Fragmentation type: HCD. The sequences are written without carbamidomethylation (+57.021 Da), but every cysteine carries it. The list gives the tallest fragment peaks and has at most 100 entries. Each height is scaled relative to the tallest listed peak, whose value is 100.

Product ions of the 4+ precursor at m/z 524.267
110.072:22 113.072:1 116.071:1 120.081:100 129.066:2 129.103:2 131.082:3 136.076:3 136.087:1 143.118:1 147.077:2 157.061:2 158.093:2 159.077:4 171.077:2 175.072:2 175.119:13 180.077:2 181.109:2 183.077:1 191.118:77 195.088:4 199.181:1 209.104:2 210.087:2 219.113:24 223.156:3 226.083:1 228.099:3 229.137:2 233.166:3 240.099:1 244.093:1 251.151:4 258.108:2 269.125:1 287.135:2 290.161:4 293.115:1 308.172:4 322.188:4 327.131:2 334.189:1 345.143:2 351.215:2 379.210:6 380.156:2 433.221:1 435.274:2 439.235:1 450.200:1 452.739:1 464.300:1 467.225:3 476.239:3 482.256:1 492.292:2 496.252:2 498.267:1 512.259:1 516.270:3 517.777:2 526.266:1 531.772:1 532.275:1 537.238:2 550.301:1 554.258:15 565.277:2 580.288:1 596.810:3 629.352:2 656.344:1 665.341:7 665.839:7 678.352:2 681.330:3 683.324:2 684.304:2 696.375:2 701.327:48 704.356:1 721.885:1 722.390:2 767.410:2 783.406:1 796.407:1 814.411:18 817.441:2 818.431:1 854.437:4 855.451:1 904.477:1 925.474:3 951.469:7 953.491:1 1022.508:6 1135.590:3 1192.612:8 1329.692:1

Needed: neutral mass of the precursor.
From (m/z − 1.00728) × 4 we get 2093.039 Da.

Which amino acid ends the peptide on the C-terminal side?
Arginine, i.e. R.

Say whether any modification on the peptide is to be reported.
No, none.

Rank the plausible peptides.
AFASSSTLHGLAHIFSYER [0.99]

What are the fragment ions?
- imm(H), 110.072
- imm(F), 120.081
- int AS-CO, 131.082
- imm(Y), 136.076
- int SS-CO, 147.077
- int SS-H2O, 157.061
- y1-NH3, 158.093
- int AS, 159.077
- int SS, 175.072
- y1, 175.119
- int AH-CO, 181.109
- a2, 191.118
- int HG, 195.088
- int AH, 209.104
- b2, 219.113
- int LH-CO, 223.156
- int LH, 251.151
- y2-NH3, 287.135
- int YE, 293.115
- int LHG, 308.172
- int LAH, 322.188
- int HGLA, 379.210
- int LAHI, 435.274
- y3-NH3, 450.200
- y3, 467.225
- y7++, 476.239
- y4, 554.258
- y10++, 596.810
- y11++, 665.341
- y11++ iso1, 665.839
- y5-NH3, 684.304
- y5, 701.327
- y12++, 721.885
- y12++ iso1, 722.390
- y6-H2O, 796.407
- y6, 814.411
- y7, 951.469
- y8, 1022.508
- y9, 1135.590
- y10, 1192.612

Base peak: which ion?
The annotation at m/z 120.081 is imm(F), which stands for the immonium ion of phenylalanine.